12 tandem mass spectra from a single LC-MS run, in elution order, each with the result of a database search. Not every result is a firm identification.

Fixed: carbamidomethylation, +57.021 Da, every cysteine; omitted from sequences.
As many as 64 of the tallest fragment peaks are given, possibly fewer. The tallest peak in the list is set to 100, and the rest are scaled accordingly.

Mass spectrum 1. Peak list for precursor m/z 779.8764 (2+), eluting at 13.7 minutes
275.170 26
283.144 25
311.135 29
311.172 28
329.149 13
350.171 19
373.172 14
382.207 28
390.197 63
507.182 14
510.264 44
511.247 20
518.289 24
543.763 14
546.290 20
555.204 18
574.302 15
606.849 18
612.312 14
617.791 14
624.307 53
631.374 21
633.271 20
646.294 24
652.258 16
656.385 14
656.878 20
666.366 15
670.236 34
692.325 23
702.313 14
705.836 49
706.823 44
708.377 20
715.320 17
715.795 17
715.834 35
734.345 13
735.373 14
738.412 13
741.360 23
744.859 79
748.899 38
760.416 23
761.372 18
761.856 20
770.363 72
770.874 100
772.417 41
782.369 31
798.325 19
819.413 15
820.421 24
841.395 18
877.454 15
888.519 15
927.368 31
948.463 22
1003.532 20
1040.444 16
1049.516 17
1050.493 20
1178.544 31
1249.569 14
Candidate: FYDEDKEIKN(deam)GAK with an M+1 precursor (90%)
PTMs: deamidation on N10
Elemental formula: C69H104N16O25
Theoretical neutral mass: 1556.7359 Da
Share of listed intensity explained: 33%
Matched peaks: 275.170 [y3 +GAK]; 390.197 [y4 +N(deam)]; 518.289 [y5 +K]; 631.374 [y6 +I]; 760.416 [y7 +E]; 888.519 [y8 +K]; 1003.532 [y9 +D]; 624.307 [y11++ +DE]; 705.836 [y12++ +Y]; 311.135 [b2 +FY]; 555.204 [b4 +DE]; 670.236 [b5 +D]; 798.325 [b6 +K]; 927.368 [b7 +E]; 1040.444 [b8 +I]; 373.172 [y4-NH3]; 283.144 [a2]; 770.363 [precursor-H2O++]

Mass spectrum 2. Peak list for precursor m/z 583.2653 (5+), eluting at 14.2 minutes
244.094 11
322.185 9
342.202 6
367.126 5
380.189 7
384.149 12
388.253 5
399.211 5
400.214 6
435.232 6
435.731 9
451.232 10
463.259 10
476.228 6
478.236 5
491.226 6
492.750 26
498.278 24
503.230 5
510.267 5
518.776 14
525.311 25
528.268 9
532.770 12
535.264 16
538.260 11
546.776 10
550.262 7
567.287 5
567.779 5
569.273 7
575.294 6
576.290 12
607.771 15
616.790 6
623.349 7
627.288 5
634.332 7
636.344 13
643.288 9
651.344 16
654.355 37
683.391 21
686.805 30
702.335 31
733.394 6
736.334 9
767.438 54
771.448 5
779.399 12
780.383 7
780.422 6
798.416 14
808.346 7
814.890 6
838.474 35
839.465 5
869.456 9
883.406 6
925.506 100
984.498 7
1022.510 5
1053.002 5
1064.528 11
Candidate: YNN(deam)GSDGVPKDHGVVSADDDADGKVHSR (65%); alternatively YN(deam)NGSDGVPKDHGVVSADDDADGKVHSR (20%)
Matched peaks under the best match: 399.211 [y3 +HSR]; 498.278 [y4 +V]; 683.391 [y6 +GK]; 342.202 [y6++]; 798.416 [y7 +D]; 869.456 [y8 +A]; 435.232 [y8++]; 984.498 [y9 +D]; 492.750 [y9++]; 550.262 [y10++ +D]; 607.771 [y11++ +D]; 686.805 [y13++ +SA]; 736.334 [y14++ +V]; 491.226 [y14+++]; 627.288 [y18+++]; 1053.002 [y20++ +PK]; 702.335 [y20+++]; 643.288 [b12++]; 780.422 [y7-H2O]; 244.094 [internal ADG]; 535.264 [internal PKDHG]; 634.332 [internal PKDHGV]

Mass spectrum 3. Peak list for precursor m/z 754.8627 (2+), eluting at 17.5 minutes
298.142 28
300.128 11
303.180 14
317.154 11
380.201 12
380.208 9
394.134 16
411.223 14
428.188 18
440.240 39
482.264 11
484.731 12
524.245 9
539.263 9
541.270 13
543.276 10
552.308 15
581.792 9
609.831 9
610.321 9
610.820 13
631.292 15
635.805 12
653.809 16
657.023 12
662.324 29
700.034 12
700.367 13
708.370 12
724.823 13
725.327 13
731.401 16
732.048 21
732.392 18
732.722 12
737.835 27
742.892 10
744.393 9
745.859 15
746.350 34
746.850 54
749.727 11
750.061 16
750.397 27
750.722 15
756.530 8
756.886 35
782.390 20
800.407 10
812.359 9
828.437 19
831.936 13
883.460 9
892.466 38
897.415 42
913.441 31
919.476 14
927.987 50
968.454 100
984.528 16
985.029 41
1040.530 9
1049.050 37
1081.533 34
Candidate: ANNQLADENVHGAR (99%)
PTMs: none
Elemental formula: C60H97N23O23
Theoretical neutral mass: 1507.7128 Da
Share of listed intensity explained: 37%
Matched peaks: 303.180 [y3 +GAR]; 440.240 [y4 +H]; 782.390 [y7 +ENV]; 897.415 [y8 +D]; 968.454 [y9 +A]; 484.731 [y9++]; 1081.533 [y10 +L]; 662.324 [y12++ +NQ]; 300.128 [b3 +ANN]; 428.188 [b4 +Q]; 541.270 [b5 +L]; 653.809 [y12-NH3++]; 524.245 [b5-NH3]; 745.859 [precursor-H2O++]; 746.350 [precursor-NH3++]; 746.850 [precursor-NH3++ 13C]

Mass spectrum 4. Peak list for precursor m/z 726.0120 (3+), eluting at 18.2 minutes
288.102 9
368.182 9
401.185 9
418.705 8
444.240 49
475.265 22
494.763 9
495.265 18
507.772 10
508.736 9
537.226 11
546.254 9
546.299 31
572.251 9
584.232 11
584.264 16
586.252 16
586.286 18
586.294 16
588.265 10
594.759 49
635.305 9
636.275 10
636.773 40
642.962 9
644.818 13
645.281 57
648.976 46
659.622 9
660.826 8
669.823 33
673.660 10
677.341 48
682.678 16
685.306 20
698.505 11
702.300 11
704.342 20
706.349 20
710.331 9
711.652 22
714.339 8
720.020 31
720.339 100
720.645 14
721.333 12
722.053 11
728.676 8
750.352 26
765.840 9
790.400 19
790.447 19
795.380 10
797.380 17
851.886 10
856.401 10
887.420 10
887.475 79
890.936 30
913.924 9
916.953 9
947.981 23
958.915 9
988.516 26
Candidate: GTDANKGDKEGN(deam)TPLMAAASAR (90%)
PTMs: deamidation on N12
Elemental formula: C87H146N28O35S
Theoretical neutral mass: 2175.0226 Da
Share of listed intensity explained: 51%
Matched peaks: 475.265 [y5]; 546.299 [y6 +A]; 677.341 [y7 +M]; 887.475 [y9 +PL]; 444.240 [y9++]; 988.516 [y10 +T]; 494.763 [y10++]; 795.380 [y16++]; 887.420 [b9]; 508.736 [b10++ +E]; 594.759 [b12++ +GN(deam)]; 645.281 [b13++ +T]; 750.352 [b15++ +PL]; 586.252 [b12-NH3++]; 636.275 [b13-H2O++]; 636.773 [b13-NH3++]; 685.306 [b14-NH3++]; 913.924 [b19-NH3++]; 720.020 [precursor-H2O+++]; 720.339 [precursor-NH3+++]

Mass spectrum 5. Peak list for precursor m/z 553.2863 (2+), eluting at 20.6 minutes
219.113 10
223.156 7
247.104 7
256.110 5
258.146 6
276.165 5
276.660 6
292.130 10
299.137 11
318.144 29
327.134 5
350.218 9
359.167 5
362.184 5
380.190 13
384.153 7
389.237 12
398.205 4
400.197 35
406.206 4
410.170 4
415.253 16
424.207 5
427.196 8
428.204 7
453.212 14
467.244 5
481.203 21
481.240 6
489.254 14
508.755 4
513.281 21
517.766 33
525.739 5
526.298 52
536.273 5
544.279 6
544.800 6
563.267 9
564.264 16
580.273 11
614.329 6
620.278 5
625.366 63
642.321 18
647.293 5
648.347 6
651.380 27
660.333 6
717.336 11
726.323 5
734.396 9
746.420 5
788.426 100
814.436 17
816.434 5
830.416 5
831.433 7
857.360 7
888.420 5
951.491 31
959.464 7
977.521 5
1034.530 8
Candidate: no confident match

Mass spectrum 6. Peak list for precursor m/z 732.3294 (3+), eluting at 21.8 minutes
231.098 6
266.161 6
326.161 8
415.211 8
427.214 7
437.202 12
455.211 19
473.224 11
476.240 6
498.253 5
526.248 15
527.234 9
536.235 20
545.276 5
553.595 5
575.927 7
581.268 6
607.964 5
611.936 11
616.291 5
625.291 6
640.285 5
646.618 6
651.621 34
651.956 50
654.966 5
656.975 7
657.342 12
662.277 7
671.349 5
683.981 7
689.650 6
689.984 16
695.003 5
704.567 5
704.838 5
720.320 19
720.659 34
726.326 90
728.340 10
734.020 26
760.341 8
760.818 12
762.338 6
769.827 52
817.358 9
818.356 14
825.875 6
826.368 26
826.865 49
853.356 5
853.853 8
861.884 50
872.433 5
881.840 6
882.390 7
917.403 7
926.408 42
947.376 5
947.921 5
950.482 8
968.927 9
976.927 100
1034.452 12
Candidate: ELTEALSQHDFHEQN(deam)MHK (90%); alternatively ELTEALSQHDFHEQ(deam)NMHK (5%)
Positional isomers that this scan does not fully resolve.
PTMs: deamidation on N15
Elemental formula: C93H139N27O33S
Theoretical neutral mass: 2193.9749 Da
Share of listed intensity explained: 66%
Matched peaks under the best match: 415.211 [y3 +MHK]; 536.235 [y8++]; 662.277 [y10++ +HD]; 769.827 [y12++ +SQ]; 826.368 [y13++ +L]; 861.884 [y14++ +A]; 926.408 [y15++ +E]; 976.927 [y16++ +T]; 651.621 [y16+++]; 473.224 [b4]; 657.342 [b6 +AL]; 872.433 [b8 +SQ]; 266.161 [y2-H2O]; 527.234 [y8-H2O++]; 760.818 [y12-H2O++]; 817.358 [y13-H2O++]; 917.403 [y15-H2O++]; 455.211 [b4-H2O]; 526.248 [b5-H2O]; 760.341 [b13-H2O++]; 882.390 [b15-NH3++]; 726.326 [precursor-H2O+++]; 231.098 [internal TE]; 651.956 [y16+++ 13C]; 826.865 [y13++ 13C]

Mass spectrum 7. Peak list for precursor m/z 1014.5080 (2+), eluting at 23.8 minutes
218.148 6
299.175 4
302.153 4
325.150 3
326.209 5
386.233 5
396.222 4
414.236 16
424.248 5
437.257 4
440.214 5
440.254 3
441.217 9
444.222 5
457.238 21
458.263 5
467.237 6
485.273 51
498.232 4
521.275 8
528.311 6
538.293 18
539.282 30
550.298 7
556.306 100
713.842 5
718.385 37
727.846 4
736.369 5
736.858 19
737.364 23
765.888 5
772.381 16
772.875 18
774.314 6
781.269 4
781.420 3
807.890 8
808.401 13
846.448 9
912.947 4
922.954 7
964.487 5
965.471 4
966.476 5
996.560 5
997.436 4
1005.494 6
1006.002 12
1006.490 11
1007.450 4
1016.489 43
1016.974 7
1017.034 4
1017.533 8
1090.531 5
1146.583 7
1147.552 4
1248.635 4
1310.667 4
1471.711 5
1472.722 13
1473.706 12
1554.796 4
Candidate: VSNIAAPQTGGQ(deam)GQPAGGAFAK (70%); alternatively VSNIAAPQ(deam)TGGQGQPAGGAFAK (10%); alternatively VSNIAAPQTGGQGQ(deam)PAGGAFAK (5%)
Positional isomers that this scan does not fully resolve.
Matched peaks under the best match: 218.148 [y2 +AK]; 550.298 [y6]; 718.385 [y8 +PA]; 846.448 [y9 +Q]; 1472.722 [y16]; 736.858 [y16++]; 772.381 [y17++ +A]; 807.890 [y18++ +A]; 414.236 [b4]; 485.273 [b5 +A]; 556.306 [b6 +A]; 781.420 [b8 +PQ]; 727.846 [y16-H2O++]; 912.947 [y20-NH3++]; 396.222 [b4-H2O]; 538.293 [b6-H2O]; 539.282 [b6-NH3]; 528.311 [a6]; 1005.494 [precursor-H2O++]; 1006.002 [precursor-NH3++]; 737.364 [y16++ 13C]; 772.875 [y17++ 13C]

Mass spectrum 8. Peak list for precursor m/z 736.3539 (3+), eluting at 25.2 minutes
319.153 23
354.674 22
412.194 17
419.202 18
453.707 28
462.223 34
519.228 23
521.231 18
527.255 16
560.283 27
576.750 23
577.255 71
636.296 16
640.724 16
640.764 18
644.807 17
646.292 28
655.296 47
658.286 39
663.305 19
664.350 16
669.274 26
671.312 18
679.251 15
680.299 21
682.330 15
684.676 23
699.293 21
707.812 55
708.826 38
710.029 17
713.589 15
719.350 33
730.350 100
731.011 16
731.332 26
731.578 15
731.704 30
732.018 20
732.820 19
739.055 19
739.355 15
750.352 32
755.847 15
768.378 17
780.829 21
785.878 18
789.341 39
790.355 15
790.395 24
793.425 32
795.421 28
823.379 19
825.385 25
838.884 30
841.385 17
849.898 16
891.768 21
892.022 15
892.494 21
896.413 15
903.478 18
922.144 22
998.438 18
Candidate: RDVEHAN(deam)TNNYVYVIGADR (35%); alternatively RDVEHANTN(deam)NYVYVIGADR (15%); alternatively RDVEHANTNN(deam)YVYVIGADR (5%)
Positional isomers that this scan does not fully resolve.
Matched peaks under the best match: 793.425 [y7]; 892.494 [y8 +V]; 750.352 [y13++]; 785.878 [y14++ +A]; 319.153 [b5++]; 354.674 [b6++ +A]; 823.379 [b7 +N(deam)]; 412.194 [b7++]; 576.750 [b10++ +TNN]; 658.286 [b11++ +Y]; 707.812 [b12++ +V]; 789.341 [b13++ +Y]; 838.884 [b14++ +V]; 453.707 [b8-H2O++]; 780.829 [b13-NH3++]; 730.350 [precursor-H2O+++]

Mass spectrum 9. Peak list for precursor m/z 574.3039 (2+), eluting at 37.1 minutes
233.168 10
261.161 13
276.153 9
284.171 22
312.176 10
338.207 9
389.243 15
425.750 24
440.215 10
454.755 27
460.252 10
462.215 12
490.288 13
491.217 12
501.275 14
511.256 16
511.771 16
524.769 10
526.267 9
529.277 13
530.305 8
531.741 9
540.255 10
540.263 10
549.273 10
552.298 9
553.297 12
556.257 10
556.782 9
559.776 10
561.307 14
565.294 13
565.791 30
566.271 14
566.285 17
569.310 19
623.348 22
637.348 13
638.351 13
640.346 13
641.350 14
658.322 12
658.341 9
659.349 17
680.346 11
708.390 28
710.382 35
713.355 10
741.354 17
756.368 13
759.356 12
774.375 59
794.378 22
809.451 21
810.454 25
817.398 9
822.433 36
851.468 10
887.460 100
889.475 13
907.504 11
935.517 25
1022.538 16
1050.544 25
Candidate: PDLNAFTIEK (99%)
PTMs: none
Elemental formula: C52H82N12O17
Theoretical neutral mass: 1146.5921 Da
Share of listed intensity explained: 25%
Matched peaks: 276.153 [y2 +EK]; 389.243 [y3 +I]; 490.288 [y4 +T]; 637.348 [y5 +F]; 708.390 [y6 +A]; 822.433 [y7 +N]; 935.517 [y8 +L]; 1050.544 [y9 +D]; 440.215 [b4]; 511.256 [b5 +A]; 658.322 [b6 +F]; 759.356 [b7 +T]; 741.354 [b7-H2O]; 565.294 [precursor-H2O++]; 565.791 [precursor-NH3++]

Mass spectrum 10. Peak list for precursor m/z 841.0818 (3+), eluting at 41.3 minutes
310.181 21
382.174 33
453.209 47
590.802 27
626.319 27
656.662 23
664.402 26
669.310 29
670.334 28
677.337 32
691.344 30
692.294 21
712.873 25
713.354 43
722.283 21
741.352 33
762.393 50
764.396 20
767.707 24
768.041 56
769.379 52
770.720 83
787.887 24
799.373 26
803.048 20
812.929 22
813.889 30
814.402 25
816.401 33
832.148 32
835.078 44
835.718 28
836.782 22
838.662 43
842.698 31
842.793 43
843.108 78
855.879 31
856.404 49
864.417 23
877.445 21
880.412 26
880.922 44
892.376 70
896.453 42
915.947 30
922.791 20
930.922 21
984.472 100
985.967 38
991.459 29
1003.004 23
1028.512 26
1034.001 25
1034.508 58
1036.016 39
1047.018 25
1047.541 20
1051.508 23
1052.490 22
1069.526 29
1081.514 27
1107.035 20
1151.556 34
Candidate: not identified

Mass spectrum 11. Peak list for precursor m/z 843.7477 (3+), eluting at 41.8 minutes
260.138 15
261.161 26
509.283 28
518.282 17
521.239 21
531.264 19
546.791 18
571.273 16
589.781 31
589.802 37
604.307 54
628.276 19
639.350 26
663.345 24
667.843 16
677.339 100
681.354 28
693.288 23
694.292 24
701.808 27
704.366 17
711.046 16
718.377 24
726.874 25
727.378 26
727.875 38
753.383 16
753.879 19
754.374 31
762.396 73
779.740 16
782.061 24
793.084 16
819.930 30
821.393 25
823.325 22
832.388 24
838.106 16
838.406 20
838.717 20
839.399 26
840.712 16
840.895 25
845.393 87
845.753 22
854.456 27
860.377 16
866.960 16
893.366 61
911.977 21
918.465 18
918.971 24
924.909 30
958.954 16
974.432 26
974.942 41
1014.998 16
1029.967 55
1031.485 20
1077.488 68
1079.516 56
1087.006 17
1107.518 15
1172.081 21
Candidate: LTHDLTPGTVGNFVALAEGN(deam)MENK (50%)
Matched peaks: 261.161 [y2 +NK]; 521.239 [y4 +ME]; 693.288 [y6 +GN(deam)]; 893.366 [y8 +AE]; 1077.488 [y10 +AL]; 681.354 [b6]; 518.282 [b10++]; 546.791 [b11++ +G]; 677.339 [b13++ +NF]; 726.874 [b14++ +V]; 762.396 [b15++ +A]; 854.456 [b17++ +LA]; 918.971 [b18++ +E]; 839.399 [y16-NH3++]; 663.345 [b6-H2O]; 918.465 [b9-H2O]; 718.377 [b14-NH3++]; 753.383 [b15-H2O++]; 753.879 [b15-NH3++]; 727.378 [b14++ 13C]; 727.875 [b14++ 13C2]; 754.374 [b15-NH3++ 13C]

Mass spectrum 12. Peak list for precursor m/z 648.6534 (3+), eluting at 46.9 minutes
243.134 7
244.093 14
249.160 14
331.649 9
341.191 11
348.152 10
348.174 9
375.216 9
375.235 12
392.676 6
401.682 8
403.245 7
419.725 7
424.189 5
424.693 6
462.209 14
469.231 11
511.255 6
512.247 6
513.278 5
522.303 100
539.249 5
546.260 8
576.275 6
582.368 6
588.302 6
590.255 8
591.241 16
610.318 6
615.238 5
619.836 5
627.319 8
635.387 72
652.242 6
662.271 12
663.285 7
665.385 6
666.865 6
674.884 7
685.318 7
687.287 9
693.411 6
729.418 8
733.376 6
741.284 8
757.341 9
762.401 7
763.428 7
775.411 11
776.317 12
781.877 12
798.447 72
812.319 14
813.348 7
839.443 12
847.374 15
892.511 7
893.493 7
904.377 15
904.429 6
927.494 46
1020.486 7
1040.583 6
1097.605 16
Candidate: N(deam)QFAEANAGLEYLFSLR (85%); alternatively NQ(deam)FAEANAGLEYLFSLR (10%)
Positional isomers that this scan does not fully resolve.
PTMs: deamidation on N1
Elemental formula: C88H130N22O28
Theoretical neutral mass: 1942.9425 Da
Share of listed intensity explained: 53%
Matched peaks under the best match: 375.235 [y3 +SLR]; 522.303 [y4 +F]; 635.387 [y5 +L]; 798.447 [y6 +Y]; 927.494 [y7 +E]; 1040.583 [y8 +L]; 1097.605 [y9 +G]; 244.093 [b2 +N(deam)Q]; 591.241 [b5 +FAE]; 662.271 [b6 +A]; 776.317 [b7 +N]; 904.377 [b9 +AG]; 733.376 [y13-NH3++]; 243.134 [internal LE]; 348.152 [internal FAE]; 511.255 [internal YLFS]

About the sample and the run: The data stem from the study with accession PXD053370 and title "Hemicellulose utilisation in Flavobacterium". Taxon: Flavobacterium sp. F52. Digestion of the proteins employed trypsin. For these measurements the instrument was Orbitrap Fusion.